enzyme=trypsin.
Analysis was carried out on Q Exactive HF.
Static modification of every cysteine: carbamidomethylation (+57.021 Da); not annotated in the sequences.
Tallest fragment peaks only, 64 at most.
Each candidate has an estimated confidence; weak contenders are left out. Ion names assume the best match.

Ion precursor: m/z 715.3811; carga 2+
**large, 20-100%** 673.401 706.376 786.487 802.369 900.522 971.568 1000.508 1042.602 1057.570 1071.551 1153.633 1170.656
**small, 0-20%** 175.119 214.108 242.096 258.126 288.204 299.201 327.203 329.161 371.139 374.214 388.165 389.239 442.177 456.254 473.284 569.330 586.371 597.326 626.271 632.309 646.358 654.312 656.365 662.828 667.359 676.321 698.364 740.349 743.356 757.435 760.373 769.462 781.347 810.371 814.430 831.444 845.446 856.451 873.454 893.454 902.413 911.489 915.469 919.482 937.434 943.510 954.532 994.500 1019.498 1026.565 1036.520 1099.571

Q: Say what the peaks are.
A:
m/z 175.119: y1
m/z 242.096: b2-18
m/z 371.139: b3-17
m/z 374.214: y3
m/z 388.165: b3
m/z 442.177: b4-17
m/z 456.254: y4-17
m/z 473.284: y4
m/z 586.371: y5
m/z 626.271: b6-18
m/z 656.365: y6-17
m/z 673.401: y6
m/z 706.376: prec-18(2+)
m/z 740.349: b7-17
m/z 769.462: y7-17
m/z 786.487: y7
m/z 900.522: y8
m/z 954.532: y9-17
m/z 971.568: y9
m/z 1042.602: y10
m/z 1153.633: y11-17
m/z 1170.656: y11

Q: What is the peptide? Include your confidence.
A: {"QMQAANISLVAQR": 0.90}

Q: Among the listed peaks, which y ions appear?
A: y1, y3, y4, y5, y6, y7, y8, y9, y10 and y11.

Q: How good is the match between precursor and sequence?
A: m/z (calc) = 715.3826; error = -2.2 ppm.

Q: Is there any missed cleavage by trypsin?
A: It has none.